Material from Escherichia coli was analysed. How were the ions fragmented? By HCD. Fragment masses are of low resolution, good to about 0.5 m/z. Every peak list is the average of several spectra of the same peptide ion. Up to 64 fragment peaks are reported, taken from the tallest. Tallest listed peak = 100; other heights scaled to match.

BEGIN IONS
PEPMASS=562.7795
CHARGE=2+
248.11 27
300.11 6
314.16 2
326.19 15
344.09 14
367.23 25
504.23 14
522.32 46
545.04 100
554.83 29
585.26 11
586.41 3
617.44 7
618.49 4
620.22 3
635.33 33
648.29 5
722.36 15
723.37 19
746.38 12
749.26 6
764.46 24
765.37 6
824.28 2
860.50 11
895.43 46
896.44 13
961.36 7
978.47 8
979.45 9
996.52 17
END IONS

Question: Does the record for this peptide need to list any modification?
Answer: The answer is no.

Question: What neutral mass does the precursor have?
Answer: 1123.544 Da, from (m/z − 1.00728) × 2.

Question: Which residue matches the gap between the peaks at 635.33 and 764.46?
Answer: Delta = 129.13; match: glutamate (E) (residue mass 129.04).

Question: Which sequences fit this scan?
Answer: QTMEIHHTK
Estimated probability: 99%

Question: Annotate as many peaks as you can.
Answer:
248.11 → y2
344.09 → b3-17
367.23 → y3-18
504.23 → y4-18
522.32 → y4
585.26 → b5-18
617.44 → y5-18
635.33 → y5
722.36 → b6-18
723.37 → b6-17
746.38 → y6-18
764.46 → y6
765.37 → y6+i
895.43 → y7
896.44 → y7+i
961.36 → b8-17
979.45 → y8-17
996.52 → y8

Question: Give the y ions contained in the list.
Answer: y2, y4, y5, y6, y7 and y8.